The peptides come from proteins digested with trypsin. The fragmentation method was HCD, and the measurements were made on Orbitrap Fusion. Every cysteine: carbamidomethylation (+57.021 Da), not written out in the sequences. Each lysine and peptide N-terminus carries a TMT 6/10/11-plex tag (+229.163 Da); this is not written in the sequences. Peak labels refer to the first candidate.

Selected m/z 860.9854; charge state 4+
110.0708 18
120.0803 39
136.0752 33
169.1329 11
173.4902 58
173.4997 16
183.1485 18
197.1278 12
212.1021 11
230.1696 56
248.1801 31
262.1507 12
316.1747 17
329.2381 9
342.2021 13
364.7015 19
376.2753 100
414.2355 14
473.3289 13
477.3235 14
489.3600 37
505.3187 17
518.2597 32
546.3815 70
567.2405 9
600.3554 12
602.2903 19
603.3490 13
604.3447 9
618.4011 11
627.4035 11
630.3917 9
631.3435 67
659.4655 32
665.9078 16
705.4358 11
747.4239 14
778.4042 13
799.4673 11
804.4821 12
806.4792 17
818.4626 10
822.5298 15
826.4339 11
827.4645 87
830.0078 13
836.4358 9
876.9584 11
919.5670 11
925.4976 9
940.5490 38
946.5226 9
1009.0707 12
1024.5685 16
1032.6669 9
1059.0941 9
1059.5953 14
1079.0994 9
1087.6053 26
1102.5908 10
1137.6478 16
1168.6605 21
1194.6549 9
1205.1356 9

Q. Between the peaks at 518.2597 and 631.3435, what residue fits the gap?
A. The distance between the peaks is 113.0838, which fits the residue mass of leucine or isoleucine (L/I), 113.0841.

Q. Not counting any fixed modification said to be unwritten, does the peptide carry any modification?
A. None.

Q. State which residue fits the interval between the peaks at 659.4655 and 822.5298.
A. Peak-to-peak difference 163.0643; matches tyrosine (Y), residue mass 163.0633.

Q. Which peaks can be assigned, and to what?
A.
376.2753: y1 +K
489.3600: y2 +L
546.3815: y3 +G
659.4655: y4 +I
822.5298: y5 +Y
1032.6669: y7 +PL
830.0078: y12^2
1059.0941: y16^2
1087.6053: y17^2 +G
1194.6549: y19^2 +DV
518.2597: b2 +QC
631.3435: b3 +L
827.4645: b5 +PV
940.5490: b6 +L
1168.6605: b8 +LD
1205.1356: b19^2
1079.0994: y17-NH3^2
603.3490: a3
799.4673: a5
169.1329: PV-CO internal
197.1278: PV internal
342.2021: LLD internal
136.0752: imm Y
230.1696: whole tag
1059.5953: y16^2 isotope

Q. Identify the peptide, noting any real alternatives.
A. QCLPVLLDVGTNNEELLRDPLYIGLK
Confidence: almost certain, 99%

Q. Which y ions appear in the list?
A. y1, y2, y3, y4, y5, y7, y12, y16, y17 and y19.

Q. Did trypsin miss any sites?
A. n = 1; after R18.